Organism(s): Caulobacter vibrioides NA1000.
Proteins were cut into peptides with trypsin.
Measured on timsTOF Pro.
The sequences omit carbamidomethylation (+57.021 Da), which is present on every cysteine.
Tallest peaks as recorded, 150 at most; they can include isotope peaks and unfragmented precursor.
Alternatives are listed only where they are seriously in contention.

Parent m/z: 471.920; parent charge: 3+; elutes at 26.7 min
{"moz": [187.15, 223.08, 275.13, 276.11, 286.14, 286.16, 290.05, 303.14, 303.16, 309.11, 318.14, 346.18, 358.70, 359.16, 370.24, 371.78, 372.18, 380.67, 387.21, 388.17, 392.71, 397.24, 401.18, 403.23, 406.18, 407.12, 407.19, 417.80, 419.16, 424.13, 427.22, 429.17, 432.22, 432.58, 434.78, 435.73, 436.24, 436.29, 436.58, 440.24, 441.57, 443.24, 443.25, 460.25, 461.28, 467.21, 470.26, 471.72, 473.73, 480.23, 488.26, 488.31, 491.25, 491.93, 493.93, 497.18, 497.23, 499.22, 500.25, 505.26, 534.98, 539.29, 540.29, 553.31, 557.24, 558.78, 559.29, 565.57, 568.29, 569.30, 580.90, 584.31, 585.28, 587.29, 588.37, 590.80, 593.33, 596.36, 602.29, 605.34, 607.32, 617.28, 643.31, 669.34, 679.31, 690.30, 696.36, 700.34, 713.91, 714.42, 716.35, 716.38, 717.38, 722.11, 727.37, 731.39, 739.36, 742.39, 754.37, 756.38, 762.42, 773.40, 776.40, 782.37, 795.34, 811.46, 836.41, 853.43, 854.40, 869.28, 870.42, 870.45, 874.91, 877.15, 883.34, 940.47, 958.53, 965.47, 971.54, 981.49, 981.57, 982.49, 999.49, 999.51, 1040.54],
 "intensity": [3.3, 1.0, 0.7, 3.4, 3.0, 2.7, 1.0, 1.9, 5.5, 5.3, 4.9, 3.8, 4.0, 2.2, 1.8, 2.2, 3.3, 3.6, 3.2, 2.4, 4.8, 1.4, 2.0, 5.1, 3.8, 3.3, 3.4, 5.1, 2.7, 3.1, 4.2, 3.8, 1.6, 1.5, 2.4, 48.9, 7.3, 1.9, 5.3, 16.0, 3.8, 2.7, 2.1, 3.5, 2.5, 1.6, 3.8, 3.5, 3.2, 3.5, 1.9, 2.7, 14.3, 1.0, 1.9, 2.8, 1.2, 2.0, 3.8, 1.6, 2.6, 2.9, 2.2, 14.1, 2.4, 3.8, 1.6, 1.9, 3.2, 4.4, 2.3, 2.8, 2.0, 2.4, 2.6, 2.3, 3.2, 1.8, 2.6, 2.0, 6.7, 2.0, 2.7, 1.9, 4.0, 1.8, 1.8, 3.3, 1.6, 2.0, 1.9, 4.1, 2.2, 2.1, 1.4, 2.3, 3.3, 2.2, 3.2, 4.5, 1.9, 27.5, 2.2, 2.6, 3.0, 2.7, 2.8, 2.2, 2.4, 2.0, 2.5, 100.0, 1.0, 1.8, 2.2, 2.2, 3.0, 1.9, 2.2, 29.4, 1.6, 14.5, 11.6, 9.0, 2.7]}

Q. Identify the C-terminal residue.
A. R = arginine.

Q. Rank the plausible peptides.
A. TVTLEPGYLHQR
Chance of being right: 0.99

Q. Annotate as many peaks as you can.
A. y7 at 870.45 | y7^2 at 435.73 | y8-18 at 981.49 | y6 at 773.40 | y3 at 440.24 | y8-18+i at 982.49 | y8-18^2 at 491.25 | y4 at 553.31 | y8 at 999.51 | y7^2+i at 436.24 | y10^2 at 607.32 | internal-PGY at 318.14 | y6-17 at 756.38 | y7-17^2 at 427.22 | y5 at 716.38 | y5^2 at 358.70 | y8^2 at 500.25 | y6^2 at 387.21 | internal-PGYLH at 568.29 | y5+i at 717.38 | y7-17 at 853.43 | internal-VTLE at 443.25 | b4-18 at 397.24

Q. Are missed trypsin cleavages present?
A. There are none.